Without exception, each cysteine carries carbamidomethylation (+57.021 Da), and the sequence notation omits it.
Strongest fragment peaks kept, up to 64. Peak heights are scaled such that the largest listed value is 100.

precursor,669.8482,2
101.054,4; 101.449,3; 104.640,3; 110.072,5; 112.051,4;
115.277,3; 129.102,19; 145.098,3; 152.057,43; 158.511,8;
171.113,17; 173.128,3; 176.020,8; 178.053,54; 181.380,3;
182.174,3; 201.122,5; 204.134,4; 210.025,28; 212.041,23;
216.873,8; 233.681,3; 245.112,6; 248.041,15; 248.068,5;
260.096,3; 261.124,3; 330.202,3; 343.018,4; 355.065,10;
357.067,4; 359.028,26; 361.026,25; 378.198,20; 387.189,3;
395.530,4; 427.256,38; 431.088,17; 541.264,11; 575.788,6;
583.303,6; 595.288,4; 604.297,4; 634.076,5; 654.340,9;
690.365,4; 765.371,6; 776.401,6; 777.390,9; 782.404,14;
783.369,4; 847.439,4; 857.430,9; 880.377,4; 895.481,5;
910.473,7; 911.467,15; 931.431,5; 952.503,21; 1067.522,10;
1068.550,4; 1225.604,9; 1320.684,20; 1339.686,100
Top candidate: LGTDGLQLYSSGK, 99%
PTMs: none
Elemental formula: C58H95N15O21
Mass error: -0.6 ppm
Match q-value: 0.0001
Protein match: Uncharacterized protein YdhQ (ydhQ, Q8X621)
Protein's organism: Escherichia coli
Measured neutral mass: 1337.682 Da
Peak assignments: y1-18 129.102 | b2 171.113 | y2 204.134 | y4 378.198 | b4 387.189 | y5 541.264 | y11-18^2+ 575.788 | y12-18^2+ 604.297 | y6 654.340 | y7-17 765.371 | y7 782.404 | y8 895.481 | y9 952.503 | y10 1067.522 | y12 1225.604

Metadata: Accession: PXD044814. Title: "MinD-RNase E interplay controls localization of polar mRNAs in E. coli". The sample material stems from Escherichia coli. The study asks which proteins localize E. coli mRNAs to the cell poles. Polar transcripts tagged with MS2 binding sites, or an untagged binding-site control, were expressed in a minicell-producing strain. Proteins bound to MS2-GFP were pulled down from purified minicells with anti-GFP and identified by LC-MS/MS. The sample: strain: chi1488 (minicell-producing); material: minicells (cell poles); extract: anti-GFP pull-down of MS2-GFP-bound RNA, on-bead tryptic digest. Proteins were cut into peptides with trypsin. Mass spectrometer used: Q Exactive Plus. Peaks come from MaxQuant's processed lists, in which most multiply charged fragments are given as 1+.